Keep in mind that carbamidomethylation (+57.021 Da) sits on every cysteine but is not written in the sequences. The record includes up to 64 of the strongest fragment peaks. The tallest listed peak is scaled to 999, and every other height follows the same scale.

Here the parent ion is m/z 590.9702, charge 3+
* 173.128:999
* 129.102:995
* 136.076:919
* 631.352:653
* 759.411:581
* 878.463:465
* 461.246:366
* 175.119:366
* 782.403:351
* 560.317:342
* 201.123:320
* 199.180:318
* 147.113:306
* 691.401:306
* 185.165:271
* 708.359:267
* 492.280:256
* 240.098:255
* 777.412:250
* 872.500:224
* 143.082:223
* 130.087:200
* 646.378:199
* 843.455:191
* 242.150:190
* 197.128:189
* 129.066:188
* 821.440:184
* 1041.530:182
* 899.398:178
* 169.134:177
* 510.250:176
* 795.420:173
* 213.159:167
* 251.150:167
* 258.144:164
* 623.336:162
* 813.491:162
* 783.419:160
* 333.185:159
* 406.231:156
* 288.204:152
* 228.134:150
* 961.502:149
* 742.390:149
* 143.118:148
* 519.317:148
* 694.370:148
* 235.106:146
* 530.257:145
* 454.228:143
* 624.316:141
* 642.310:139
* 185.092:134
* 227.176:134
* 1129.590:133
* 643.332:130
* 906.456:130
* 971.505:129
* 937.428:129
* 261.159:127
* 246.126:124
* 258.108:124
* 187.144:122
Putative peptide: AASTDPVEQLQAVQSAR
Certainty: near certain
Modifications: none
Share of listed intensity explained: 22%
Bonds covered: 9 of 16
Order taken from the database: S3-V7, E8-Q9, S15-A16
Peak labels:
631.35	y6
759.41	y7
461.25	y4
175.12	y1
560.32	y5
872.50	y8
143.08	b2
333.19	y3
742.39	y7-NH3
454.23	internal PVEQ
642.31	b7
1129.59	y10
Likely also present: CIVHIATPSVTAISATK (3+), giving y1 147.11, y4 406.23, b4 510.25, y5 519.32, b5 623.34, y7 691.40, b6 694.37, b7 795.42

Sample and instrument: Species: Nasonia vitripennis. Protease used: trypsin. Run on Q Exactive HF.